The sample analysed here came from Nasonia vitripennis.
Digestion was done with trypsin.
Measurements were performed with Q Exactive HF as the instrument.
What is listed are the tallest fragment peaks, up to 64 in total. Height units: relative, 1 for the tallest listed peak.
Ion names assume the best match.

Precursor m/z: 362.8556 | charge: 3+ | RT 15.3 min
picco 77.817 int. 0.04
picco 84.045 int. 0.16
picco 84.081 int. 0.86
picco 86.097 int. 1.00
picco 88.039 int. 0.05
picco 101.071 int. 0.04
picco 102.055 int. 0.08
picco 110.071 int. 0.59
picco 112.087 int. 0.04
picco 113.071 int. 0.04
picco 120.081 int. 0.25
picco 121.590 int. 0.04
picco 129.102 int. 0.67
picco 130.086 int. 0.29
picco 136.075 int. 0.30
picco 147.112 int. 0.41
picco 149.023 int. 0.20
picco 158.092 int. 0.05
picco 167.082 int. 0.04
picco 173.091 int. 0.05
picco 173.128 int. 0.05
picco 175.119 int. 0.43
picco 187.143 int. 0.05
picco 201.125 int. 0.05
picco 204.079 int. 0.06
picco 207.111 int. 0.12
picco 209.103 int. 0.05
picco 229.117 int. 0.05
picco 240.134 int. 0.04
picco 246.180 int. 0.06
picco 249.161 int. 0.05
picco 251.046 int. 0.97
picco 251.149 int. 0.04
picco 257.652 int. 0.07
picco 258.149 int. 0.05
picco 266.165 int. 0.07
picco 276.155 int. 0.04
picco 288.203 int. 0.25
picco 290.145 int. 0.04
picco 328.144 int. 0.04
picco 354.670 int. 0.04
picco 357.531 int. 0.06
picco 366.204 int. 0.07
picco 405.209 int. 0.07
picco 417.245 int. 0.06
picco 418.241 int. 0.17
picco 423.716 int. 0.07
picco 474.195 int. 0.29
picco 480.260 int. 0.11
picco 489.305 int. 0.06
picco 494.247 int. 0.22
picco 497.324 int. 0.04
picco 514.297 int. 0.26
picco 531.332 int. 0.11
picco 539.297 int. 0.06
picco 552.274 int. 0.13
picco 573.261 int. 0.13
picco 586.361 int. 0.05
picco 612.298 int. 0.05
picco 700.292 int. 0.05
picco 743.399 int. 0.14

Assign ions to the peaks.
175.119 (y1 +R); 288.203 (y2 +L); 417.245 (y3 +E); 514.297 (y4 +P); 257.652 (y4++); 494.247 (y8++); 573.261 (b5); 158.092 (y1-NH3); 612.298 (y5-NH3); 474.195 (int(DRSD)); 84.045 (E-H2O immonium); 86.097 (L/I immonium); 88.039 (D immonium); 102.055 (E immonium); 112.087 (R-NH3 immonium)

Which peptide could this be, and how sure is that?
VDRSDPELR
Match probability: 99%